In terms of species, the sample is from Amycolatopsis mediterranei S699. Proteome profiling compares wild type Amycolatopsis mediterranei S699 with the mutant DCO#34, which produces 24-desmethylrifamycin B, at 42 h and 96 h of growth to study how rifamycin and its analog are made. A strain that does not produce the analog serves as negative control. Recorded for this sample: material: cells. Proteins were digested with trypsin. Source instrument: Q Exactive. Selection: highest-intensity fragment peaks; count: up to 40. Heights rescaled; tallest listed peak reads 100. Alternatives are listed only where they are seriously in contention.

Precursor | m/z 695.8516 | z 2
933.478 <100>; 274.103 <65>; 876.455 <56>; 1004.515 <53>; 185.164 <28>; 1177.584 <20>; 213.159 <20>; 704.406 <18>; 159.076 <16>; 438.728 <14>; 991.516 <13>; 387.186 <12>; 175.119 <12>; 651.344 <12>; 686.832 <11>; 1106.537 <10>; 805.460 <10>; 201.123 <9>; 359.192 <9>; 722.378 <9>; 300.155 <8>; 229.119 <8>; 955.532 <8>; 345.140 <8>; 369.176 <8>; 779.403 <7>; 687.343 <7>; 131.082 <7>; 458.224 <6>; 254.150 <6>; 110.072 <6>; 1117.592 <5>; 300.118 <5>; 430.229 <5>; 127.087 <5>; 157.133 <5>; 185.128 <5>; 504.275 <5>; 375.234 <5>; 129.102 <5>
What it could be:
  SADLAGPGAFETVR - 99%
Mass error: -0.1 ppm | Share of listed intensity explained: 72% | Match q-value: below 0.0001 | Protein match: Rieske 2Fe-2S family protein (RAM_38825, A0A9R0P4S6)
Peak assignments:
m/z 131.082: a2
m/z 157.133: LA-CO internal
m/z 159.076: b2
m/z 175.119: y1
m/z 185.128: LA internal
m/z 201.123: TV internal
m/z 229.119: DL internal
m/z 274.103: b3
m/z 300.155: ADL internal
m/z 359.192: a4
m/z 369.176: b4-H2O
m/z 375.234: y3
m/z 387.186: b4
m/z 430.229: a5
m/z 438.728: y8++
m/z 458.224: b5
m/z 504.275: y4
m/z 651.344: y5
m/z 687.343: p-NH3++
m/z 722.378: y6
m/z 779.403: y7
m/z 876.455: y8
m/z 933.478: y9
m/z 1004.515: y10
m/z 1117.592: y11